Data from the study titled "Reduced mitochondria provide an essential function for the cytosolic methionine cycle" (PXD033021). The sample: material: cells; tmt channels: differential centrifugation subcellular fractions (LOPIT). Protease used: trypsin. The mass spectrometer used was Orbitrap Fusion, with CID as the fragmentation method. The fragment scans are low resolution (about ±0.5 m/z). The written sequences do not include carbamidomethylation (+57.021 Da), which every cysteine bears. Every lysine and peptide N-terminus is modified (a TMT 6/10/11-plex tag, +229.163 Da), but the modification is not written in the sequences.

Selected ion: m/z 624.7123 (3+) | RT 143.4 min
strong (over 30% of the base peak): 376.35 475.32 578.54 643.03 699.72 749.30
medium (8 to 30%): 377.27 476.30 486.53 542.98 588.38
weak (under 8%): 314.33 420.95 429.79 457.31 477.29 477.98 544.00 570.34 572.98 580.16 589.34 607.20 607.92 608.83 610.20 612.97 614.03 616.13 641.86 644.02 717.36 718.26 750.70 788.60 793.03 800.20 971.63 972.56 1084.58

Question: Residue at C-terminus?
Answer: K (lysine).

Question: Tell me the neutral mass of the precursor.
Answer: The value is 1871.115 Da, the product of (m/z − 1.00728) and 3.

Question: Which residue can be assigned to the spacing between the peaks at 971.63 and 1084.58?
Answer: The difference is 112.95, which corresponds to leucine or isoleucine (L/I), residue mass 113.08.

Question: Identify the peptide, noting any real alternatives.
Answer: AQQAETILAELVK [0.99]

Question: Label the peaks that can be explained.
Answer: 376.35: y1 | 475.32: y2 | 588.38: y3 | 717.36: y4 | 788.60: y5 | 971.63: b7 | 486.53: b7(2+) | 1084.58: b8 | 542.98: b8(2+) | 578.54: b9(2+) | 643.03: b10(2+) | 699.72: b11(2+) | 749.30: b12(2+) | 457.31: y2-H2O | 614.03: y9-H2O(2+) | 377.27: y1+i | 476.30: y2+i | 589.34: y3+i | 972.56: b7+i